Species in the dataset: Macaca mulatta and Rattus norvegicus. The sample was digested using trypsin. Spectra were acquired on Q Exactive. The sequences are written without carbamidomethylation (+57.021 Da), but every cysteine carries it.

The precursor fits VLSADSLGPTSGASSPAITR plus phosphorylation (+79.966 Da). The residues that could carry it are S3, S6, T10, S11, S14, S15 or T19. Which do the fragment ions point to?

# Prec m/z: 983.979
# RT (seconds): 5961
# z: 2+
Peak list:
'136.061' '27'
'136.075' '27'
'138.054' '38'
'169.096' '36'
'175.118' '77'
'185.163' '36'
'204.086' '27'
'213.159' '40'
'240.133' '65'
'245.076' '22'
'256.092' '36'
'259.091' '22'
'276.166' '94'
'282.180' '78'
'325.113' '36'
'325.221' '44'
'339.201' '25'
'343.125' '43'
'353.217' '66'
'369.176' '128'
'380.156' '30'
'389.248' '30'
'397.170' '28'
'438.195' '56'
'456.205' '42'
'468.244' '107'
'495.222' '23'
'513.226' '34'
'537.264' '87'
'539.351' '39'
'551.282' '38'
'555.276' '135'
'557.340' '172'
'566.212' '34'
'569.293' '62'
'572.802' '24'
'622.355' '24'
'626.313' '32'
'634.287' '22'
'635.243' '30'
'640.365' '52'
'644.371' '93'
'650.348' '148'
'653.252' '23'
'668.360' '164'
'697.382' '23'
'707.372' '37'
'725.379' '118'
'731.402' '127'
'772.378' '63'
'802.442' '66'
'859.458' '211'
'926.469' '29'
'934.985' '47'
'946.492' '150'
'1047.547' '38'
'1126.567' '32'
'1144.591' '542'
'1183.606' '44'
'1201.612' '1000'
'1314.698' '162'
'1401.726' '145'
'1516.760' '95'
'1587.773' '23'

The modification must be on S3, not on S6, to fit b(3) at 380.156, y(15) at 1401.726 and y(16) at 1516.760. y(12) at 1144.591, y(13) at 1201.612 and y(14) at 1314.698 can be matched with the modification on S3, but not with it on T10. Compatible with y(12) at 1144.591, y(13) at 1201.612 and y(14) at 1314.698: S3. Not compatible: S11. Assigned site S3: VLS(+79.97)ADSLGPTSGASSPAITR.

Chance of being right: 99%
Fragment ions:
- 169.096: internal PA
- 175.118: y(1)
- 185.163: a(2)
- 213.159: b(2)
- 276.166: y(2)
- 282.180: b(3)-H3PO4
- 353.217: b(4)-H3PO4
- 380.156: b(3)
- 389.248: y(3)
- 468.244: b(5)-H3PO4
- 555.276: b(6)-H3PO4
- 557.340: y(5)
- 572.802: y(12)²⁺
- 635.243: b(6)-H2O
- 644.371: y(6)
- 653.252: b(6)
- 668.360: b(7)-H3PO4
- 725.379: b(8)-H3PO4
- 731.402: y(7)
- 802.442: y(8)
- 859.458: y(9)
- 934.985: precursor-H3PO4²⁺
- 946.492: y(10)
- 1047.547: y(11)
- 1144.591: y(12)
- 1183.606: y(13)-H2O
- 1201.612: y(13)
- 1314.698: y(14)
- 1401.726: y(15)
- 1516.760: y(16)